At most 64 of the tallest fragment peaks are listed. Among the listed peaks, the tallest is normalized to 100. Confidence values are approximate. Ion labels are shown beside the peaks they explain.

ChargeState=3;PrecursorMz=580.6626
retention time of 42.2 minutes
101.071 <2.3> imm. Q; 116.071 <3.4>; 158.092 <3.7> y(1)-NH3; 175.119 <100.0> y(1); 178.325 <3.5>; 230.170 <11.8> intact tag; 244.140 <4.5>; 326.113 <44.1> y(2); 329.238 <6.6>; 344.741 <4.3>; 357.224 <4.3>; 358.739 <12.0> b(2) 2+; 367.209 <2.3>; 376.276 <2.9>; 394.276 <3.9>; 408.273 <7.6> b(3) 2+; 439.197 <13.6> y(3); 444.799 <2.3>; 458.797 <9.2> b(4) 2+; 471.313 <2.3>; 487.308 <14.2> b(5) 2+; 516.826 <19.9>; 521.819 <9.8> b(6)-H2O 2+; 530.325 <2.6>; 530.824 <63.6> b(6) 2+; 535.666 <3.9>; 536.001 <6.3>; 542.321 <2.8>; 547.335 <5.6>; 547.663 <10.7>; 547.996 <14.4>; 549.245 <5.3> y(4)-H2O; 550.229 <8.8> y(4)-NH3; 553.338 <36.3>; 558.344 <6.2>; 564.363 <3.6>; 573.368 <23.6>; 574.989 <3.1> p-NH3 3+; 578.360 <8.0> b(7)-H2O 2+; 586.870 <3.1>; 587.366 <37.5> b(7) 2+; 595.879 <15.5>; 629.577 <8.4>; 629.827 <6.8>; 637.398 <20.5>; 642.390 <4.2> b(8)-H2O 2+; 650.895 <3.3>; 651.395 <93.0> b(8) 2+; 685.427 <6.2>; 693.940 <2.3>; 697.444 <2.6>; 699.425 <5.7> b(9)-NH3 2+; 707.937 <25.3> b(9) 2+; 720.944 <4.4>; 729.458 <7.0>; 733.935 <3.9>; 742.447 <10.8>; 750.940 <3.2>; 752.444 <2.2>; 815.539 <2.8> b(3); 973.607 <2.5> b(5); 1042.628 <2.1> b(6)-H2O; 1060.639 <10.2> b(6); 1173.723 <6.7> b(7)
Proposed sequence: [TMT6plex]-K[TMT6plex]EVTGSIQLC[Trioxidation]R (confidence 90%)
Chemical formula: C67[13C]8H132N18[15N]2O24S | Bonds covered: 9 of 10 | Taxon: Mus musculus | Precursor neutral mass: 1738.966 Da | Residues whose order the peaks leave open: K1-E2

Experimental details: The sample was prepared from Mus musculus. Digested with trypsin. The experiment used Orbitrap Fusion Lumos as its mass spectrometer.